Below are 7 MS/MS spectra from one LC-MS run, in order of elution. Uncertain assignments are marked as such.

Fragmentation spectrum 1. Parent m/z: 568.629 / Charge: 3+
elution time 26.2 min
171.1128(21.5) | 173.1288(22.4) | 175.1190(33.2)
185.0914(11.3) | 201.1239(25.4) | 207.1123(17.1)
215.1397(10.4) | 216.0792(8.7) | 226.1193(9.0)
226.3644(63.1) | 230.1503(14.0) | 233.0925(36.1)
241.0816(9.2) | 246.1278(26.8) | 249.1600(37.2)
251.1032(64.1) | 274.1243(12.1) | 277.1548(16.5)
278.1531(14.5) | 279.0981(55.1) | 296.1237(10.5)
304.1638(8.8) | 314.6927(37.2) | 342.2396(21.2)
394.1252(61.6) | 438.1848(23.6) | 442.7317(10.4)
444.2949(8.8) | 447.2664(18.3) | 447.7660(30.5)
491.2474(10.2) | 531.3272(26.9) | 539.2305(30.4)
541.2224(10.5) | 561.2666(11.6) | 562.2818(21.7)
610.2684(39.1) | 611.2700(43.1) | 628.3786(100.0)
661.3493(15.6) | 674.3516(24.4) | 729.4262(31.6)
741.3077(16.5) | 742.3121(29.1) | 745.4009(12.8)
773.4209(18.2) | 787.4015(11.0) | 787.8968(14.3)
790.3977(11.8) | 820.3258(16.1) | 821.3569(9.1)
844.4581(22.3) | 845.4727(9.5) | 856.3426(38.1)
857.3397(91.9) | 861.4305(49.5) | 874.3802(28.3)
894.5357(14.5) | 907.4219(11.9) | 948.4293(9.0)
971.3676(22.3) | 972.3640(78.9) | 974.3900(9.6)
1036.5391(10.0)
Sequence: TKSPTDDEVTPSAVVR as its M+2 isotope 90%
Theoretical neutral mass: 1700.8581 Da
Explained intensity: 18%
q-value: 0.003
Observed mass: 1702.865 Da (M+2 peak)
Order not fixed by the main ion series: T1-K2, S3-E8, A13-V15
Fragment ions:
171.1128(21.5) [unknown] | 173.1288(22.4) [unknown] | 175.1190(33.2) [y1]
185.0914(11.3) [unknown] | 201.1239(25.4) [unknown] | 207.1123(17.1) [unknown]
215.1397(10.4) [unknown] | 216.0792(8.7) [unknown] | 226.1193(9.0) [unknown]
226.3644(63.1) [unknown] | 230.1503(14.0) [b2] | 233.0925(36.1) [unknown]
241.0816(9.2) [unknown] | 246.1278(26.8) [unknown] | 249.1600(37.2) [unknown]
251.1032(64.1) [unknown] | 274.1243(12.1) [unknown] | 277.1548(16.5) [unknown]
278.1531(14.5) [unknown] | 279.0981(55.1) [unknown] | 296.1237(10.5) [unknown]
304.1638(8.8) [unknown] | 314.6927(37.2) [y6++] | 342.2396(21.2) [unknown]
394.1252(61.6) [unknown] | 438.1848(23.6) [unknown] | 442.7317(10.4) [unknown]
444.2949(8.8) [y4] | 447.2664(18.3) [unknown] | 447.7660(30.5) [unknown]
491.2474(10.2) [unknown] | 531.3272(26.9) [y5] | 539.2305(30.4) [unknown]
541.2224(10.5) [unknown] | 561.2666(11.6) [unknown] | 562.2818(21.7) [precursor-NH3+++]
610.2684(39.1) [unknown] | 611.2700(43.1) [unknown] | 628.3786(100.0) [y6]
661.3493(15.6) [unknown] | 674.3516(24.4) [unknown] | 729.4262(31.6) [y7]
741.3077(16.5) [unknown] | 742.3121(29.1) [unknown] | 745.4009(12.8) [unknown]
773.4209(18.2) [unknown] | 787.4015(11.0) [unknown] | 787.8968(14.3) [unknown]
790.3977(11.8) [unknown] | 820.3258(16.1) [unknown] | 821.3569(9.1) [unknown]
844.4581(22.3) [unknown] | 845.4727(9.5) [unknown] | 856.3426(38.1) [unknown]
857.3397(91.9) [unknown] | 861.4305(49.5) [unknown] | 874.3802(28.3) [b8]
894.5357(14.5) [unknown] | 907.4219(11.9) [unknown] | 948.4293(9.0) [unknown]
971.3676(22.3) [unknown] | 972.3640(78.9) [unknown] | 974.3900(9.6) [unknown]
1036.5391(10.0) [unknown]

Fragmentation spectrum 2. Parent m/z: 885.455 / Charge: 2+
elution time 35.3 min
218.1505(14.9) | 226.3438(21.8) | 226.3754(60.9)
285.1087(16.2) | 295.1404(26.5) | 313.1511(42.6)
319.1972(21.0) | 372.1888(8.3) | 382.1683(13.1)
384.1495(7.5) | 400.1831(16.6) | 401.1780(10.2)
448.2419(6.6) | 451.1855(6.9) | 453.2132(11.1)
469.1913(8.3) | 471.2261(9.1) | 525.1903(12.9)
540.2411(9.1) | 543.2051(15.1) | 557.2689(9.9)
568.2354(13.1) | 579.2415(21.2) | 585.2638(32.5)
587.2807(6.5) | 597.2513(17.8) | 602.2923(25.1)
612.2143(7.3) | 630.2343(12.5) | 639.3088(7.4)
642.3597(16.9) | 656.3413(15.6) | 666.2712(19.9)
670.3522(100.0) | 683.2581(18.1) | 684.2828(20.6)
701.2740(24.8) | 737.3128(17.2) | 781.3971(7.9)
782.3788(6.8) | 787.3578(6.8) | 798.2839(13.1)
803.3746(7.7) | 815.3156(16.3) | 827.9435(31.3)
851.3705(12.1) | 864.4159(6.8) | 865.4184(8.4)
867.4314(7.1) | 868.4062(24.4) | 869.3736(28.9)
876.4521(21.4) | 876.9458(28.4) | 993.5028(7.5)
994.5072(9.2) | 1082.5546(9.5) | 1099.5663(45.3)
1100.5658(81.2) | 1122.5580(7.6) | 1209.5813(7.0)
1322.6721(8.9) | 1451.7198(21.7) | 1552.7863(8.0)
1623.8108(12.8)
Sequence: DREVGIPPEQ[Deamidated]SLETAK 98%
Theoretical neutral mass: 1768.8843 Da
Explained intensity: 38%
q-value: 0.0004
Observed mass: 1768.895 Da
Order not fixed by the main ion series: R2-E3, V4-G5, P7-E9
Fragment ions:
218.1505(14.9) [y2] | 226.3438(21.8) [unknown] | 226.3754(60.9) [unknown]
285.1087(16.2) [unknown] | 295.1404(26.5) [unknown] | 313.1511(42.6) [unknown]
319.1972(21.0) [y3] | 372.1888(8.3) [unknown] | 382.1683(13.1) [unknown]
384.1495(7.5) [b3-NH3] | 400.1831(16.6) [unknown] | 401.1780(10.2) [b3]
448.2419(6.6) [y4] | 451.1855(6.9) [unknown] | 453.2132(11.1) [unknown]
469.1913(8.3) [unknown] | 471.2261(9.1) [unknown] | 525.1903(12.9) [unknown]
540.2411(9.1) [b5-NH3] | 543.2051(15.1) [unknown] | 557.2689(9.9) [b5]
568.2354(13.1) [unknown] | 579.2415(21.2) [unknown] | 585.2638(32.5) [unknown]
587.2807(6.5) [unknown] | 597.2513(17.8) [unknown] | 602.2923(25.1) [unknown]
612.2143(7.3) [unknown] | 630.2343(12.5) [unknown] | 639.3088(7.4) [unknown]
642.3597(16.9) [a6] | 656.3413(15.6) [unknown] | 666.2712(19.9) [unknown]
670.3522(100.0) [b6] | 683.2581(18.1) [unknown] | 684.2828(20.6) [unknown]
701.2740(24.8) [unknown] | 737.3128(17.2) [unknown] | 781.3971(7.9) [unknown]
782.3788(6.8) [unknown] | 787.3578(6.8) [unknown] | 798.2839(13.1) [unknown]
803.3746(7.7) [unknown] | 815.3156(16.3) [unknown] | 827.9435(31.3) [y15++]
851.3705(12.1) [unknown] | 864.4159(6.8) [unknown] | 865.4184(8.4) [unknown]
867.4314(7.1) [unknown] | 868.4062(24.4) [unknown] | 869.3736(28.9) [unknown]
876.4521(21.4) [precursor-H2O++] | 876.9458(28.4) [precursor-NH3++] | 993.5028(7.5) [b9]
994.5072(9.2) [b9 iso1] | 1082.5546(9.5) [y10-H2O] | 1099.5663(45.3) [unknown]
1100.5658(81.2) [y10] | 1122.5580(7.6) [b10] | 1209.5813(7.0) [b11]
1322.6721(8.9) [b12] | 1451.7198(21.7) [b13] | 1552.7863(8.0) [unknown]
1623.8108(12.8) [b15]

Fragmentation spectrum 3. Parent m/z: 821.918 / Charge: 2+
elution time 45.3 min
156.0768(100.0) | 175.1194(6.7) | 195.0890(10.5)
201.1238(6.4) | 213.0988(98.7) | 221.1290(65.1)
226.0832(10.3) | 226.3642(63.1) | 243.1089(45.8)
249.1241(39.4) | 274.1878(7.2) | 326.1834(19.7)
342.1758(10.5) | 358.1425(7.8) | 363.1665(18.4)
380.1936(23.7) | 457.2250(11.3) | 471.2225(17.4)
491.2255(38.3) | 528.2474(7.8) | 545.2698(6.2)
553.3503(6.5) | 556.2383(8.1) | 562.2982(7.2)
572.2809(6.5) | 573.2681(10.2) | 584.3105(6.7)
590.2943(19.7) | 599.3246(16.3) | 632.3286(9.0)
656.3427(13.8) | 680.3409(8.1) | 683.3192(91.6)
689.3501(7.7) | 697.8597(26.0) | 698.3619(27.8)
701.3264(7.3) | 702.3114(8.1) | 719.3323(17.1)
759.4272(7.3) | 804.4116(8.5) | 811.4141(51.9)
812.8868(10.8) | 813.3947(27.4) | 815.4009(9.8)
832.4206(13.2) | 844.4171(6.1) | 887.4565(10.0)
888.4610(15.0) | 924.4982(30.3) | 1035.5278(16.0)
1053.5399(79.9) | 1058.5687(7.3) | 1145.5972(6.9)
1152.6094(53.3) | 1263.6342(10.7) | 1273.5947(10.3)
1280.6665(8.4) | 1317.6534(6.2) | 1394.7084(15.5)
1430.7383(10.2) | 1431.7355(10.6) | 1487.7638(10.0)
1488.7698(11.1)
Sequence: TFNQVEIKPEMIGH 99%
Theoretical neutral mass: 1641.8185 Da
Explained intensity: 78%
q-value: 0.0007
Observed mass: 1641.821 Da
Order not fixed by the main ion series: T1-F2, P9-E10
Fragment ions:
156.0768(100.0) [y1] | 175.1194(6.7) [unknown] | 195.0890(10.5) [y2-H2O]
201.1238(6.4) [unknown] | 213.0988(98.7) [y2] | 221.1290(65.1) [a2]
226.0832(10.3) [unknown] | 226.3642(63.1) [unknown] | 243.1089(45.8) [NQ internal]
249.1241(39.4) [b2] | 274.1878(7.2) [unknown] | 326.1834(19.7) [y3]
342.1758(10.5) [NQV internal] | 358.1425(7.8) [PEM internal] | 363.1665(18.4) [b3]
380.1936(23.7) [unknown] | 457.2250(11.3) [y4] | 471.2225(17.4) [NQVE internal]
491.2255(38.3) [b4] | 528.2474(7.8) [PEMIG internal] | 545.2698(6.2) [unknown]
553.3503(6.5) [unknown] | 556.2383(8.1) [unknown] | 562.2982(7.2) [a5]
572.2809(6.5) [b5-H2O] | 573.2681(10.2) [b5-NH3] | 584.3105(6.7) [unknown]
590.2943(19.7) [b5] | 599.3246(16.3) [unknown] | 632.3286(9.0) [y11-NH3++]
656.3427(13.8) [unknown] | 680.3409(8.1) [unknown] | 683.3192(91.6) [y6]
689.3501(7.7) [y12-NH3++] | 697.8597(26.0) [y12++] | 698.3619(27.8) [y12++ iso1]
701.3264(7.3) [b6-H2O] | 702.3114(8.1) [b6-NH3] | 719.3323(17.1) [b6]
759.4272(7.3) [unknown] | 804.4116(8.5) [unknown] | 811.4141(51.9) [y7]
812.8868(10.8) [unknown] | 813.3947(27.4) [unknown] | 815.4009(9.8) [b7-NH3]
832.4206(13.2) [b7] | 844.4171(6.1) [unknown] | 887.4565(10.0) [unknown]
888.4610(15.0) [unknown] | 924.4982(30.3) [y8] | 1035.5278(16.0) [y9-H2O]
1053.5399(79.9) [y9] | 1058.5687(7.3) [unknown] | 1145.5972(6.9) [unknown]
1152.6094(53.3) [y10] | 1263.6342(10.7) [y11-NH3] | 1273.5947(10.3) [unknown]
1280.6665(8.4) [y11] | 1317.6534(6.2) [b11] | 1394.7084(15.5) [y12]
1430.7383(10.2) [b12] | 1431.7355(10.6) [b12 iso1] | 1487.7638(10.0) [b13]
1488.7698(11.1) [b13 iso1]

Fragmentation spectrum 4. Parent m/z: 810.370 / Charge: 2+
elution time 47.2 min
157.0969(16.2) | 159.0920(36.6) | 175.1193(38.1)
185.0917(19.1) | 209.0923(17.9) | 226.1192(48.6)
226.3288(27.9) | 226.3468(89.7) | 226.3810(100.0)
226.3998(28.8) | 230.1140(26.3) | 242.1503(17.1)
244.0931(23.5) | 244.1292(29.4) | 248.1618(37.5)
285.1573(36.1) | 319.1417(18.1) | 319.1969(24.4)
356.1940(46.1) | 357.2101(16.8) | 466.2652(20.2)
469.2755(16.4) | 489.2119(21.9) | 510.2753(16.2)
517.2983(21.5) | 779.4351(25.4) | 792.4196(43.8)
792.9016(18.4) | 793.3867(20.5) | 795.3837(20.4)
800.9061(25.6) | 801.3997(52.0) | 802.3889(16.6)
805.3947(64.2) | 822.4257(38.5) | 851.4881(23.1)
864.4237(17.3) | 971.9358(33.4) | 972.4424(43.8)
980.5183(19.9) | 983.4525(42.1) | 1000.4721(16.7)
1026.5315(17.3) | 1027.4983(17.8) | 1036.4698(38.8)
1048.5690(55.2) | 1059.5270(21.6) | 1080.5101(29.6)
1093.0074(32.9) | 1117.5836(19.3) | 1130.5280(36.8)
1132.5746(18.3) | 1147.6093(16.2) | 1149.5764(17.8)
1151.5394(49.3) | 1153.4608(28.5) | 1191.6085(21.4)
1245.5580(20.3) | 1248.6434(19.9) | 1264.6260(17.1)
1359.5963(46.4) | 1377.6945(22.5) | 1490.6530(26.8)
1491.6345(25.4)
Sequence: KMNDFGMAEEFATK as its M+1 isotope 99%
Theoretical neutral mass: 1617.7167 Da
Explained intensity: 17%
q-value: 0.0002
Observed mass: 1618.725 Da (M+1 peak)
Order not fixed by the main ion series: G6-M7, A8-E10, T13-K14
Fragment ions:
157.0969(16.2) [unknown] | 159.0920(36.6) [unknown] | 175.1193(38.1) [unknown]
185.0917(19.1) [unknown] | 209.0923(17.9) [unknown] | 226.1192(48.6) [unknown]
226.3288(27.9) [unknown] | 226.3468(89.7) [unknown] | 226.3810(100.0) [unknown]
226.3998(28.8) [unknown] | 230.1140(26.3) [unknown] | 242.1503(17.1) [unknown]
244.0931(23.5) [unknown] | 244.1292(29.4) [unknown] | 248.1618(37.5) [y2]
285.1573(36.1) [unknown] | 319.1417(18.1) [unknown] | 319.1969(24.4) [y3]
356.1940(46.1) [unknown] | 357.2101(16.8) [unknown] | 466.2652(20.2) [y4]
469.2755(16.4) [unknown] | 489.2119(21.9) [b4] | 510.2753(16.2) [unknown]
517.2983(21.5) [unknown] | 779.4351(25.4) [unknown] | 792.4196(43.8) [unknown]
792.9016(18.4) [unknown] | 793.3867(20.5) [unknown] | 795.3837(20.4) [y7]
800.9061(25.6) [unknown] | 801.3997(52.0) [unknown] | 802.3889(16.6) [unknown]
805.3947(64.2) [unknown] | 822.4257(38.5) [unknown] | 851.4881(23.1) [unknown]
864.4237(17.3) [unknown] | 971.9358(33.4) [unknown] | 972.4424(43.8) [unknown]
980.5183(19.9) [unknown] | 983.4525(42.1) [y9] | 1000.4721(16.7) [unknown]
1026.5315(17.3) [unknown] | 1027.4983(17.8) [unknown] | 1036.4698(38.8) [unknown]
1048.5690(55.2) [unknown] | 1059.5270(21.6) [unknown] | 1080.5101(29.6) [unknown]
1093.0074(32.9) [unknown] | 1117.5836(19.3) [unknown] | 1130.5280(36.8) [y10]
1132.5746(18.3) [unknown] | 1147.6093(16.2) [unknown] | 1149.5764(17.8) [unknown]
1151.5394(49.3) [unknown] | 1153.4608(28.5) [b10] | 1191.6085(21.4) [unknown]
1245.5580(20.3) [y11] | 1248.6434(19.9) [unknown] | 1264.6260(17.1) [unknown]
1359.5963(46.4) [y12] | 1377.6945(22.5) [unknown] | 1490.6530(26.8) [y13]
1491.6345(25.4) [unknown]

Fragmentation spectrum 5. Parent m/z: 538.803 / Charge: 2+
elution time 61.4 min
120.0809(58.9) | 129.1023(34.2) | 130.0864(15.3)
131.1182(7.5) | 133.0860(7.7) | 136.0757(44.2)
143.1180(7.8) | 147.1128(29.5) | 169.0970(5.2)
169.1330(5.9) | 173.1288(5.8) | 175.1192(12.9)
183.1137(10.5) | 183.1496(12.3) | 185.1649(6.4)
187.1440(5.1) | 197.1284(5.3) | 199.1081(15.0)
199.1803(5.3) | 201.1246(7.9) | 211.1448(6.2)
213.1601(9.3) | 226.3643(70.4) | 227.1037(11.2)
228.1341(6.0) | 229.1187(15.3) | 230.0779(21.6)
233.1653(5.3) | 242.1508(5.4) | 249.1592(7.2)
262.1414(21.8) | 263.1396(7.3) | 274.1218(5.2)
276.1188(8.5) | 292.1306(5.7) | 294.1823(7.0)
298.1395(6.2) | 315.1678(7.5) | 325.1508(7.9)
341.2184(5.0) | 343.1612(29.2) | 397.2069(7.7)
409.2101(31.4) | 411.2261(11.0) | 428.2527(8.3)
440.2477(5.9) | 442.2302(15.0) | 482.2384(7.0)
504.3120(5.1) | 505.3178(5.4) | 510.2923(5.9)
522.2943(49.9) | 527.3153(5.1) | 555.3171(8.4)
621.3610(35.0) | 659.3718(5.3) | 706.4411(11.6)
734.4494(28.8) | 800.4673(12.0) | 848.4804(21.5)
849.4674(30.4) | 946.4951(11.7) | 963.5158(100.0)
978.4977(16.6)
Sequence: LN[Deamidated]NLVLFDK 80% or LNN[Deamidated]LVLFDK 20%
Observed mass: 1075.591 Da
Fragment ions under the best match:
120.0809(58.9) [imm. F] | 129.1023(34.2) [y1-H2O] | 130.0864(15.3) [y1-NH3]
131.1182(7.5) [unknown] | 133.0860(7.7) [unknown] | 136.0757(44.2) [unknown]
143.1180(7.8) [unknown] | 147.1128(29.5) [y1] | 169.0970(5.2) [unknown]
169.1330(5.9) [unknown] | 173.1288(5.8) [unknown] | 175.1192(12.9) [unknown]
183.1137(10.5) [unknown] | 183.1496(12.3) [unknown] | 185.1649(6.4) [LV-CO internal]
187.1440(5.1) [unknown] | 197.1284(5.3) [unknown] | 199.1081(15.0) [unknown]
199.1803(5.3) [unknown] | 201.1246(7.9) [a2] | 211.1448(6.2) [unknown]
213.1601(9.3) [LV internal] | 226.3643(70.4) [unknown] | 227.1037(11.2) [unknown]
228.1341(6.0) [NL internal] | 229.1187(15.3) [b2] | 230.0779(21.6) [N[Deamidated]N internal]
233.1653(5.3) [unknown] | 242.1508(5.4) [unknown] | 249.1592(7.2) [unknown]
262.1414(21.8) [y2] | 263.1396(7.3) [unknown] | 274.1218(5.2) [unknown]
276.1188(8.5) [unknown] | 292.1306(5.7) [unknown] | 294.1823(7.0) [unknown]
298.1395(6.2) [unknown] | 315.1678(7.5) [a3] | 325.1508(7.9) [b3-H2O]
341.2184(5.0) [unknown] | 343.1612(29.2) [b3] | 397.2069(7.7) [unknown]
409.2101(31.4) [y3] | 411.2261(11.0) [unknown] | 428.2527(8.3) [unknown]
440.2477(5.9) [unknown] | 442.2302(15.0) [N[Deamidated]NLV internal] | 482.2384(7.0) [unknown]
504.3120(5.1) [unknown] | 505.3178(5.4) [unknown] | 510.2923(5.9) [unknown]
522.2943(49.9) [y4] | 527.3153(5.1) [unknown] | 555.3171(8.4) [b5]
621.3610(35.0) [y5] | 659.3718(5.3) [unknown] | 706.4411(11.6) [unknown]
734.4494(28.8) [y6] | 800.4673(12.0) [unknown] | 848.4804(21.5) [y7]
849.4674(30.4) [unknown] | 946.4951(11.7) [y8-NH3] | 963.5158(100.0) [y8]
978.4977(16.6) [unknown]

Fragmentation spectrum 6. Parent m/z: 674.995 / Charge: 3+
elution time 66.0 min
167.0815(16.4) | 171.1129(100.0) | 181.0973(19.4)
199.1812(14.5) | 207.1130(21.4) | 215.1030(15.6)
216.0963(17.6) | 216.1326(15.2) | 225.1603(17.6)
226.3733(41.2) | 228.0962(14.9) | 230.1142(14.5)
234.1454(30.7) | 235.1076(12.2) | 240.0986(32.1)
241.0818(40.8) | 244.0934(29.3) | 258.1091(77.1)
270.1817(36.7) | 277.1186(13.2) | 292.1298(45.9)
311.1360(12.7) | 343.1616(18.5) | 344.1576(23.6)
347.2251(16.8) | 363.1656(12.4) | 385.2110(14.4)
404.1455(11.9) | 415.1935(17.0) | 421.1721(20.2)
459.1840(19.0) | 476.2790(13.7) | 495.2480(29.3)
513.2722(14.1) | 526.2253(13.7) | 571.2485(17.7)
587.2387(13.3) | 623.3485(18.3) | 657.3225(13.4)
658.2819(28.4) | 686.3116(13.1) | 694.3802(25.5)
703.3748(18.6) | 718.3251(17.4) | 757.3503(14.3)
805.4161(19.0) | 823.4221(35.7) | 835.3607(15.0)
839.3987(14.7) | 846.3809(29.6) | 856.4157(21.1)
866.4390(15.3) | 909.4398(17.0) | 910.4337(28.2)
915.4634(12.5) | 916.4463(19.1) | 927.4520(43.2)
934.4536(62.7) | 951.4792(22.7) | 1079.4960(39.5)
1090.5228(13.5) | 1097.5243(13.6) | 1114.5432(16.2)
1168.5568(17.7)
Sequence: GIVDQS[Dehydrated]QQAYQEAFEISK 70% or anything else 30%
Observed mass: 2021.963 Da
Fragment ions:
167.0815(16.4) [unknown] | 171.1129(100.0) [b2] | 181.0973(19.4) [unknown]
199.1812(14.5) [unknown] | 207.1130(21.4) [unknown] | 215.1030(15.6) [unknown]
216.0963(17.6) [unknown] | 216.1326(15.2) [y2-H2O] | 225.1603(17.6) [unknown]
226.3733(41.2) [unknown] | 228.0962(14.9) [unknown] | 230.1142(14.5) [unknown]
234.1454(30.7) [y2] | 235.1076(12.2) [unknown] | 240.0986(32.1) [unknown]
241.0818(40.8) [unknown] | 244.0934(29.3) [unknown] | 258.1091(77.1) [unknown]
270.1817(36.7) [b3] | 277.1186(13.2) [unknown] | 292.1298(45.9) [unknown]
311.1360(12.7) [unknown] | 343.1616(18.5) [VDQ internal] | 344.1576(23.6) [unknown]
347.2251(16.8) [y3] | 363.1656(12.4) [QAY internal] | 385.2110(14.4) [b4]
404.1455(11.9) [unknown] | 415.1935(17.0) [unknown] | 421.1721(20.2) [YQE internal]
459.1840(19.0) [unknown] | 476.2790(13.7) [y4] | 495.2480(29.3) [unknown]
513.2722(14.1) [b5] | 526.2253(13.7) [unknown] | 571.2485(17.7) [unknown]
587.2387(13.3) [unknown] | 623.3485(18.3) [y5] | 657.3225(13.4) [y11++]
658.2819(28.4) [unknown] | 686.3116(13.1) [unknown] | 694.3802(25.5) [y6]
703.3748(18.6) [unknown] | 718.3251(17.4) [unknown] | 757.3503(14.3) [unknown]
805.4161(19.0) [y7-H2O] | 823.4221(35.7) [y7] | 835.3607(15.0) [unknown]
839.3987(14.7) [unknown] | 846.3809(29.6) [unknown] | 856.4157(21.1) [unknown]
866.4390(15.3) [unknown] | 909.4398(17.0) [b9] | 910.4337(28.2) [unknown]
915.4634(12.5) [unknown] | 916.4463(19.1) [unknown] | 927.4520(43.2) [unknown]
934.4536(62.7) [y8-NH3] | 951.4792(22.7) [y8] | 1079.4960(39.5) [unknown]
1090.5228(13.5) [unknown] | 1097.5243(13.6) [y9-NH3] | 1114.5432(16.2) [y9]
1168.5568(17.7) [y10-NH3]

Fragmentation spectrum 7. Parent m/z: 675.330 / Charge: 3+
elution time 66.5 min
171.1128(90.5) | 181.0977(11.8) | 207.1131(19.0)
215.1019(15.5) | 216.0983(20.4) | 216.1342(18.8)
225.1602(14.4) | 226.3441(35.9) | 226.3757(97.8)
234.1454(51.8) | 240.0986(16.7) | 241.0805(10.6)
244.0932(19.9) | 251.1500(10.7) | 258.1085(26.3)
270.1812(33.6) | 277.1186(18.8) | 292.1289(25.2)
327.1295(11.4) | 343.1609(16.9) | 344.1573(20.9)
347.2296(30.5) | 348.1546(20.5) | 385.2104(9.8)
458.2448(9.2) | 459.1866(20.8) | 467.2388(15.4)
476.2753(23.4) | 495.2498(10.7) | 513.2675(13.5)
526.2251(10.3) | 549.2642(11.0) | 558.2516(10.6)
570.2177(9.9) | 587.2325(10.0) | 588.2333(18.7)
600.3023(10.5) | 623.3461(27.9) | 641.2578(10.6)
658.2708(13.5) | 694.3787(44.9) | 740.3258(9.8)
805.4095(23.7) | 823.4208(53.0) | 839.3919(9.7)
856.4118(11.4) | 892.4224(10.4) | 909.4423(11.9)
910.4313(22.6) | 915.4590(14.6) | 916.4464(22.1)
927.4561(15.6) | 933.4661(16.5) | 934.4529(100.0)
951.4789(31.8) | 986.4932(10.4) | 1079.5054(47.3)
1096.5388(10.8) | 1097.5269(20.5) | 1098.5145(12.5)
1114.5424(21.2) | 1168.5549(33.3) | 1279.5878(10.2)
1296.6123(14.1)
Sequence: GIVDQSQQAYQ[Ammonia-loss]EAFEISK 60% or anything else 40%
Observed mass: 2022.968 Da
Fragment ions:
171.1128(90.5) [b2] | 181.0977(11.8) [unknown] | 207.1131(19.0) [unknown]
215.1019(15.5) [VD internal] | 216.0983(20.4) [QS internal] | 216.1342(18.8) [y2-H2O]
225.1602(14.4) [unknown] | 226.3441(35.9) [unknown] | 226.3757(97.8) [unknown]
234.1454(51.8) [y2] | 240.0986(16.7) [unknown] | 241.0805(10.6) [Q[Ammonia-loss]E internal]
244.0932(19.9) [DQ internal] | 251.1500(10.7) [unknown] | 258.1085(26.3) [unknown]
270.1812(33.6) [b3] | 277.1186(18.8) [FE internal] | 292.1289(25.2) [unknown]
327.1295(11.4) [unknown] | 343.1609(16.9) [VDQ internal] | 344.1573(20.9) [QSQ internal]
347.2296(30.5) [y3] | 348.1546(20.5) [EAF internal] | 385.2104(9.8) [b4]
458.2448(9.2) [unknown] | 459.1866(20.8) [DQSQ internal] | 467.2388(15.4) [unknown]
476.2753(23.4) [y4] | 495.2498(10.7) [unknown] | 513.2675(13.5) [b5]
526.2251(10.3) [unknown] | 549.2642(11.0) [y9++] | 558.2516(10.6) [unknown]
570.2177(9.9) [unknown] | 587.2325(10.0) [unknown] | 588.2333(18.7) [unknown]
600.3023(10.5) [b6] | 623.3461(27.9) [y5] | 641.2578(10.6) [unknown]
658.2708(13.5) [unknown] | 694.3787(44.9) [y6] | 740.3258(9.8) [unknown]
805.4095(23.7) [y7-H2O] | 823.4208(53.0) [y7] | 839.3919(9.7) [b8-NH3]
856.4118(11.4) [b8] | 892.4224(10.4) [unknown] | 909.4423(11.9) [b9-H2O]
910.4313(22.6) [b9-NH3] | 915.4590(14.6) [unknown] | 916.4464(22.1) [y8-H2O]
927.4561(15.6) [b9] | 933.4661(16.5) [unknown] | 934.4529(100.0) [y8]
951.4789(31.8) [unknown] | 986.4932(10.4) [unknown] | 1079.5054(47.3) [y9-H2O]
1096.5388(10.8) [unknown] | 1097.5269(20.5) [y9] | 1098.5145(12.5) [unknown]
1114.5424(21.2) [unknown] | 1168.5549(33.3) [y10] | 1279.5878(10.2) [y11-NH3]
1296.6123(14.1) [y11]

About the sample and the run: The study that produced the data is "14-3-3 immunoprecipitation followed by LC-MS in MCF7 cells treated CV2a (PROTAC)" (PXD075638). The origin of the sample is Homo sapiens. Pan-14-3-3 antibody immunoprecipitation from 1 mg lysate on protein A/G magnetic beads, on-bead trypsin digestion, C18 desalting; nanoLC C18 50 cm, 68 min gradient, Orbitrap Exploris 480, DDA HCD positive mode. The sample: strain: MCF7; material: cells; extract: pan-14-3-3 immunoprecipitation. enzyme=trypsin. Fragmentation by HCD; spectra measured on Orbitrap Exploris 480.